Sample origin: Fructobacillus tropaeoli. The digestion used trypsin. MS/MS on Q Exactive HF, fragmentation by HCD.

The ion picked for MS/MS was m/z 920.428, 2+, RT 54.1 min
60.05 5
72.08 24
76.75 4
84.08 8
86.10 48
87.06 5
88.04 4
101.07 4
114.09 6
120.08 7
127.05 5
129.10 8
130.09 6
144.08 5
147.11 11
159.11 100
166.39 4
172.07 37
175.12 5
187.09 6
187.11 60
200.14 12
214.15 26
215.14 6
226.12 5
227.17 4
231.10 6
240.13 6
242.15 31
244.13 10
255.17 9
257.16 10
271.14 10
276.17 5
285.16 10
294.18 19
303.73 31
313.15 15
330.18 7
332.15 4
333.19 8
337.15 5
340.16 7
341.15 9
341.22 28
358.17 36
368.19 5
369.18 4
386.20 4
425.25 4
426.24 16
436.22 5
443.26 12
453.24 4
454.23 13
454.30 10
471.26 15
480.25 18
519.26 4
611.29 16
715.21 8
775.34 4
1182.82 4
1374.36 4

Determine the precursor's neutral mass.
Result 1838.841 Da; calc: (m/z − 1.00728) × 2.

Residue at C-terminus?
Lysine, symbol K.

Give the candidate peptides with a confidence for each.
  SVGNITETTYYMGEFK (99%)

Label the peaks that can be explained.
159.11 = a2 | 187.11 = b2 | 86.10 = Imm-L/I | 172.07 = internal GN | 358.17 = b4 | 72.08 = Imm-V | 294.18 = y2 | 480.25 = y4 | 611.29 = y5 | 471.26 = b5 | 454.23 = b5-NH3 | 443.26 = a5 | 147.11 = y1 | 285.16 = internal GNI | 244.13 = b3 | 271.14 = internal VGN | 341.15 = b4-NH3 | 129.10 = y1-H2O | 84.08 = Imm-K-NH3 | 340.16 = b4-H2O | 120.08 = Imm-F | 330.18 = a4 | 215.14 = internal IT | 231.10 = internal TE | 130.09 = y1-NH3 | 144.08 = internal GN-CO | 226.12 = b3-H2O | 87.06 = Imm-N | 276.17 = y2-H2O | 60.05 = a1 | 332.15 = internal TET | 386.20 = internal GNIT | 453.24 = b5-H2O

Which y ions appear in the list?
y1, y2, y4 and y5.

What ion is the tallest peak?
Peak m/z 159.11 -> a2: the first 2 residues (SV), charge 1+, minus CO.

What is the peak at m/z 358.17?
Assignment for m/z 358.17: b4, i.e. the first 4 residues (SVGN), charge 1+.